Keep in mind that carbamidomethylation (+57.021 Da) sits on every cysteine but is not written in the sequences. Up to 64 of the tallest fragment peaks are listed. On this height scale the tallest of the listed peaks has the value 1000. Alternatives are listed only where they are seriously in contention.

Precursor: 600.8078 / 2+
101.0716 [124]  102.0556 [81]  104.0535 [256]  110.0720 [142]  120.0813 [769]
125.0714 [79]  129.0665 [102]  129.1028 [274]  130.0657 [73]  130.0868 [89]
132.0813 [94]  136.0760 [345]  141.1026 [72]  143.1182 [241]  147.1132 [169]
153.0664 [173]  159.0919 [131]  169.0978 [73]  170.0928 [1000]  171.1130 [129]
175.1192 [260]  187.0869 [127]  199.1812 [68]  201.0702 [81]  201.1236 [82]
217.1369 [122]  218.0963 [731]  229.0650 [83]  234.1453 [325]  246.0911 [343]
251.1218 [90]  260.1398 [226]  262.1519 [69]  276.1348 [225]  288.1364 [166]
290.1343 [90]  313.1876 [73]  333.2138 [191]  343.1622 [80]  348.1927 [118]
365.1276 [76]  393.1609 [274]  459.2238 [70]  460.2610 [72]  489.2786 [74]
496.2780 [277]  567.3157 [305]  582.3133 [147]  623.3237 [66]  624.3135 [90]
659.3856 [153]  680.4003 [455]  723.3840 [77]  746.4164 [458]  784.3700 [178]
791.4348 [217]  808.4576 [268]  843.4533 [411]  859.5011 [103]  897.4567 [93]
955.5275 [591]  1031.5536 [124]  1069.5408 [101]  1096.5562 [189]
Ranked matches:
  NMFQLAYVSK [confident, 99%]
Theoretical neutral mass: 1199.6009 Da
Precursor error: +0.1 ppm
Cleavages seen: 8 of 9
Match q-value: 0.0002
Observed mass: 1199.601 Da
Stretches of unproven order: N1-M2
Peak labels:
101.0716,imm Q
104.0535,imm M
120.0813,imm F
129.1028,y1-H2O
130.0868,y1-NH3
136.0760,imm Y
147.1132,y1
218.0963,a2
229.0650,b2-NH3
234.1453,y2
246.0911,b2
276.1348,int FQ
313.1876,int QLA
333.2138,y3
348.1927,int LAY
393.1609,b3
496.2780,y4
567.3157,y5
680.4003,y6
791.4348,y7-NH3
808.4576,y7
955.5275,y8
1069.5408,y9-NH3

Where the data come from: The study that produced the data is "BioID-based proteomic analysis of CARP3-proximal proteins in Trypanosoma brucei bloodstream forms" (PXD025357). Species: Trypanosoma brucei. Protein digestion was performed with trypsin. The mass spectrometer used for acquisition was Q Exactive. Multiply charged fragments may be listed at their singly charged m/z, since the data were charge-deconvoluted.